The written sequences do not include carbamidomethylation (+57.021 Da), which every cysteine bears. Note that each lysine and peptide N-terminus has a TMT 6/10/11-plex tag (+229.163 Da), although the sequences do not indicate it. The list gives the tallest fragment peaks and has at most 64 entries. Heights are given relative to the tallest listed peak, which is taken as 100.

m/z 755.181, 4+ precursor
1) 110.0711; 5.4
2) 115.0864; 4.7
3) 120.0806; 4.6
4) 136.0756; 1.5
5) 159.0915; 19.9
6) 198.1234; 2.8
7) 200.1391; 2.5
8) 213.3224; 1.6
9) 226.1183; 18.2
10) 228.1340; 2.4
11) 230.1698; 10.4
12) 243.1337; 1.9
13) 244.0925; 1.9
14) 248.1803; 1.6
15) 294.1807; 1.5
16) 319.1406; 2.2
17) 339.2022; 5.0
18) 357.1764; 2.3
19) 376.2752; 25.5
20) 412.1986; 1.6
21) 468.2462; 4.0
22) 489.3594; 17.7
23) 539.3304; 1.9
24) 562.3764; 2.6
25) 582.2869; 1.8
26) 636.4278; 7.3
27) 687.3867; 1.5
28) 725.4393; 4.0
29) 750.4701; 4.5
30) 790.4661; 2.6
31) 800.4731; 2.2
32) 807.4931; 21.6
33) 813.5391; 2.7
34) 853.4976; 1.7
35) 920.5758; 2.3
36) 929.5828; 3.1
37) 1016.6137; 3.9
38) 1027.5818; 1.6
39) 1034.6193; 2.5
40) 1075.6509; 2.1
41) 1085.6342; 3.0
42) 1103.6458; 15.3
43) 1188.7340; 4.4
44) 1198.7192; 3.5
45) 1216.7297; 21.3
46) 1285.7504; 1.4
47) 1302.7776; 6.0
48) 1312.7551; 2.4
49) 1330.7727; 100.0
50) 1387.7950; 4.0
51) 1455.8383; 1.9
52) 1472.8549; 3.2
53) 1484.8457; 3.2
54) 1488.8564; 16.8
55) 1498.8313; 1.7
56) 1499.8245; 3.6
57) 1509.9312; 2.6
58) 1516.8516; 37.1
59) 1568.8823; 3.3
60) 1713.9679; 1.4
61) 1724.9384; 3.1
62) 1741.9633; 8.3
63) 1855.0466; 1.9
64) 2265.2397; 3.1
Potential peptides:
  KVNESSLNWPQLENIGNFIK | 99%
Chemical formula: C129[13C]12H224N31[15N]3O38
Explained intensity: 88%
Bond coverage: 15 of 19
Protein match: Calponin-3 (CNN3, Q15417)
Location: 72-91
Organism: Homo sapiens
Peak identities: 120.0806 -> imm. F, 159.0915 -> imm. W, 198.1234 -> int PQ-28, 200.1391 -> int LN-28, 226.1183 -> int PQ, 228.1340 -> int LN, 230.1698 -> tag ion, 243.1337 -> int LE, 244.0925 -> int NE, 319.1406 -> int GNF, 339.2022 -> int PQL, 357.1764 -> int LEN, 376.2752 -> y1, 412.1986 -> int WPQ, 468.2462 -> int PQLE, 489.3594 -> y2, 582.2869 -> int PQLEN, 636.4278 -> y3, 750.4701 -> y4, 790.4661 -> y5-17, 807.4931 -> y5, 920.5758 -> y6, 929.5828 -> b4, 1016.6137 -> b5, 1034.6193 -> y7, 1075.6509 -> a6, 1085.6342 -> b6-18, 1103.6458 -> b6, 1188.7340 -> a7, 1198.7192 -> b7-18, 1216.7297 -> b7, 1302.7776 -> a8, 1312.7551 -> b8-18, 1330.7727 -> b8, 1488.8564 -> a9, 1498.8313 -> b9-18, 1499.8245 -> b9-17, 1516.8516 -> b9, 1713.9679 -> a11, 1724.9384 -> b11-17, 1741.9633 -> b11, 1855.0466 -> b12

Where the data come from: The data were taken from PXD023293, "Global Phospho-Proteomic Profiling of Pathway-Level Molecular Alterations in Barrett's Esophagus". Species: Homo sapiens. Conditions of this sample: material: esophageal biopsy; multiplexed: Barrett's esophagus, paired adjacent normal and non-Barrett's control biopsies. The digesting enzyme was trypsin. Acquisition instrument: Q Exactive HF-X. Fragment peaks have been charge-reduced to 1+ wherever their charge could be determined.